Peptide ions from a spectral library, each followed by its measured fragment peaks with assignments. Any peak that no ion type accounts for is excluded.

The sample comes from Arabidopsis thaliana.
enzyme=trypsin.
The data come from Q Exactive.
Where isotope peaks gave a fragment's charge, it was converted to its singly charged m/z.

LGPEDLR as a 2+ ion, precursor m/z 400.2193
127.086 <121> GP-CO internal | 143.118 <513> a2 | 155.081 <160> GP internal | 171.112 <502> b2 | 175.119 <905> y1 | 288.202 <3545> y2 |
342.128 <419> PED internal | 343.676 <669> y6 2+ | 403.230 <946> y3 | 514.261 <401> y4-H2O | 532.271 <2399> y4 | 629.323 <10000> y5 |
686.344 <5371> y6
Estimated confidence: firm, 99%

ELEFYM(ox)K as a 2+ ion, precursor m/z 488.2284
120.080 <2545> F immonium | 129.102 <3200> y1-H2O | 130.086 <1419> y1-NH3 | 136.075 <2452> Y immonium | 147.112 <4872> y1 | 215.138 <10000> a2 |
225.123 <3804> b2-H2O | 230.150 <536> y2-CH4SO | 243.133 <2553> b2 | 294.147 <4089> y2 | 354.164 <744> b3-H2O | 393.212 <1803> y3-CH4SO |
457.209 <3610> y3 | 540.277 <1278> y4-CH4SO | 604.278 <4366> y4 | 669.320 <1531> y5-CH4SO | 715.310 <3371> y5-H2O | 733.318 <1176> y5
Estimated confidence: firm, 99%

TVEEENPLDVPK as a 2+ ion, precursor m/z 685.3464
129.101 <1623> y1-H2O | 147.112 <558> y1 | 173.127 <10000> a2 | 183.111 <410> b2-H2O | 201.122 <4121> b2 | 244.164 <2998> y2 |
259.090 <555> EE internal | 343.232 <645> y3 | 668.393 <970> y6 | 782.435 <1640> y7 | 1040.514 <1554> y9 | 1169.562 <4626> y10
Estimated confidence: firm, 99%